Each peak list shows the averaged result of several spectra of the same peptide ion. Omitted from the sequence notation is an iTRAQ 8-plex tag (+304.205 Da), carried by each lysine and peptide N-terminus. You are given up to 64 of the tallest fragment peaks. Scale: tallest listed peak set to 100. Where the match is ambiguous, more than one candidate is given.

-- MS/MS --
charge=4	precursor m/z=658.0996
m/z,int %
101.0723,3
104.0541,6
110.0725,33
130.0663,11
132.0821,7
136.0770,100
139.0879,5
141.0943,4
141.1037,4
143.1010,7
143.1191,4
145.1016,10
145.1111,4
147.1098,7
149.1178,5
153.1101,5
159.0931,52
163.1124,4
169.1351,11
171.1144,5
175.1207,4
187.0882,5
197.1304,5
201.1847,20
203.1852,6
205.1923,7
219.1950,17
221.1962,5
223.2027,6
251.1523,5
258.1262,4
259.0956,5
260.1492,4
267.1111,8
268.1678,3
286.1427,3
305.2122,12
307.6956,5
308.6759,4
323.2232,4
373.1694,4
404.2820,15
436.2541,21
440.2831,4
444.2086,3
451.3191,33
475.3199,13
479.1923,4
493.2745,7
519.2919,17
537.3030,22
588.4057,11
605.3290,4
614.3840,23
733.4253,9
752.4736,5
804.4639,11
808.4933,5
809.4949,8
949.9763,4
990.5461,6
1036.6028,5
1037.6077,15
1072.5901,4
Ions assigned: 104.0541 Imm-M | 110.0725 Imm-H | 136.0770 Imm-Y | 143.1191 int VA-CO | 159.0931 Imm-W | 169.1351 int PV-CO | 171.1144 int VA | 197.1304 int PV | 251.1523 int LH | 258.1262 int AW | 259.0956 int EE | 267.1111 int HE | 268.1678 int PVA | 305.2122 intact tag | 307.6956 y2 2+ | 373.1694 int WW | 436.2541 b1 | 444.2086 int AWW | 451.3191 y1 | 519.2919 b2-H2O | 537.3030 b2 | 605.3290 y7 2+ | 614.3840 y2 | 733.4253 b4 | 804.4639 b5 | 949.9763 b13-H2O 2+ | 990.5461 b6 | 1072.5901 y6
Leading candidate: MTPVAWWMLHEETVYK (99%)
Modifications: only the fixed ones | Molecular formula: C109[13C]14H185N27[15N]2O30S2 | Calculated mass: 2628.3694 Da | Share of listed intensity explained: 62% | From protein: Acid stress chaperone HdeB (hdeB, P0AET2) | Residues the ladder does not order: P3-V4, W7-L9, E11-V14

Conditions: Sample from Escherichia coli. The experiment used HCD for fragmentation.